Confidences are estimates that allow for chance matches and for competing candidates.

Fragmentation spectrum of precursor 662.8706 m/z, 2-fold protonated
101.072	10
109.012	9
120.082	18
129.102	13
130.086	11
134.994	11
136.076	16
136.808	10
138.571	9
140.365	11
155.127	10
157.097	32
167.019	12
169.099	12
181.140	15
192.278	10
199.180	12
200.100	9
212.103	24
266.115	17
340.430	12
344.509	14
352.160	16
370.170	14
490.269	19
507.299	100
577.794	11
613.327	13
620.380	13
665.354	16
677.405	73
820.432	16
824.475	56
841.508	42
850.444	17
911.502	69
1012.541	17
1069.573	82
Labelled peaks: 181.14 is y1+; 507.30 is y4+; 620.38 is y5+; 677.41 is y6+; 824.48 is y7+; 911.50 is y8+; 1012.54 is y9+; 1069.57 is y10+; 613.33 is y12++; 157.10 is b2+; 490.27 is y4-NH3+; 129.10 is a2+; 101.07 is imm Q; 120.08 is imm F
Likeliest peptide: VGVGTSFGLPQTR(+6)
How sure: confident
Next best: nothing close
PTMs: a heavy SILAC label on R13 | Formula: C52[13C]6H95N17O18 | Calculated monoisotopic mass: 1323.7242 Da | Intensity explained: 61% | From protein: Lipopolysaccharide-responsive and beige-like anchor protein (LRBA, P50851) | Taxon: Homo sapiens

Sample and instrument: Species: Homo sapiens. Gastric cancer cell lysates mixed with a heavy SILAC-labelled reference proteome, digested, peptides fractionated, and fractions analysed by LC-MS/MS on a Q Exactive. Sample conditions: strain: SNU-1; material: cells; health: stomach cancer; fraction: fraction 7. The protein sample was treated with trypsin for digestion. Which instrument and fragmentation? Q Exactive and HCD.